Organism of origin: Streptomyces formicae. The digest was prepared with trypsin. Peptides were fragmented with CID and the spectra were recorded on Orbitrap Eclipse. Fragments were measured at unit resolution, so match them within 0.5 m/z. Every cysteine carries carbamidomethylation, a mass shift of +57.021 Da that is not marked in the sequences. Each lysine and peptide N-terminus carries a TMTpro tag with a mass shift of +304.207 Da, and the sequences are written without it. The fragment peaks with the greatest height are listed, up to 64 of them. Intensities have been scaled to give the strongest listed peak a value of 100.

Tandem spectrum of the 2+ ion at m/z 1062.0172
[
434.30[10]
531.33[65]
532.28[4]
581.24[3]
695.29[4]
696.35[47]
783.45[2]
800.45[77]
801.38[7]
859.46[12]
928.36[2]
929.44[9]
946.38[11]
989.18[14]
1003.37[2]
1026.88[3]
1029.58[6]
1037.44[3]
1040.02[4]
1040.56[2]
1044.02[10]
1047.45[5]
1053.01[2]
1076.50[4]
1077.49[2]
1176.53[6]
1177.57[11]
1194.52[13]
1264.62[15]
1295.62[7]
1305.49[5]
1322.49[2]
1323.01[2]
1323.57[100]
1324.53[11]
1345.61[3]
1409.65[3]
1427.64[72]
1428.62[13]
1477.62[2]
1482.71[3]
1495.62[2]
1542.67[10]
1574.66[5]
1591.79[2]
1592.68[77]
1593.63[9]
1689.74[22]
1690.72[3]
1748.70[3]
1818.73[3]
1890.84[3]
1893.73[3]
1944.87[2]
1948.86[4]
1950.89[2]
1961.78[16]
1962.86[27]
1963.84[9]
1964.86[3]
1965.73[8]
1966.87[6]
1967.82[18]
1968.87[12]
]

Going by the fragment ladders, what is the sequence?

Precursor m/z 1062.0172, charge 2+, neutral mass 2122.020 Da.

The y ladder begins at 19.018 (water plus a proton) and is read from the C-terminus:
y ion 531.33: +512.31 = an unresolved gap
y ion 800.45: +269.12 = tentatively L/I + R, order unknown
y ion 929.44: +128.99 = E
y ion 1076.50: +147.06 = F
y ion 1177.57: +101.07 = T
y ion 1264.62: +87.05 = S
y ion 1427.64: +163.02 = Y
y ion 1542.67: +115.03 = D
y ion 1689.74: +147.07 = F
From the last y ion up to MH+: 433.29 = E with the terminal +304.21

b ions read from the N-terminal end; the starting point is a proton (1.007):
b1 434.30: +433.29 = E with the terminal +304.21
b2 581.24: +146.94 = F
b3 696.35: +115.11 = D
b4 859.46: +163.11 = Y
b5 946.38: +86.92 = S
b6 1047.45: +101.07 = T
b7 1194.52: +147.07 = F
b8 1323.57: +129.05 = E
b10 1477.62: +154.05 = tentatively G + P, order unknown
b11 1592.68: +115.06 = D
b ion 1748.70: +156.02 = tentatively R, or G + V, order unknown
b ion 1948.86: +200.16 = tentatively A + E, or L/I + S, or T + V, order unknown
Gap from the last b ion to MH+ - H2O: 156.16 = R

That gives EFDYSTFE[154.05]D[156.02][200.16]R; these steps do not settle the rest.

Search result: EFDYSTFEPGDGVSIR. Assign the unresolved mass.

PG accounts for the 154.05 gap (calc. 154.074).
GV accounts for the 156.02 gap (calc. 156.090).
SI accounts for the 200.16 gap (calc. 200.116).
The peptide's calculated mass is 2122.018 Da.

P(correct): 99%
Identified fragments: 531.33 = y5, 800.45 = y8, 929.44 = y9, 1076.50 = y10, 1177.57 = y11, 1264.62 = y12, 1427.64 = y13, 1542.67 = y14, 1689.74 = y15, 434.30 = b1, 581.24 = b2, 696.35 = b3, 859.46 = b4, 946.38 = b5, 1047.45 = b6, 1194.52 = b7, 1323.57 = b8, 1477.62 = b10, 1592.68 = b11, 1748.70 = b13, 1948.86 = b15, 783.45 = y8-NH3, 1409.65 = y13-H2O, 928.36 = b5-H2O, 1029.58 = b6-H2O, 1176.53 = b7-H2O, 1305.49 = b8-H2O, 1574.66 = b11-H2O, 1818.73 = b14-NH3, 1295.62 = a8, 1053.01 = precursor-H2O++, 532.28 = y5 isotope, 801.38 = y8 isotope, 1077.49 = y10 isotope, 1324.53 = b8 isotope, 1428.62 = y13 isotope, 1593.63 = b11 isotope, 1690.72 = y15 isotope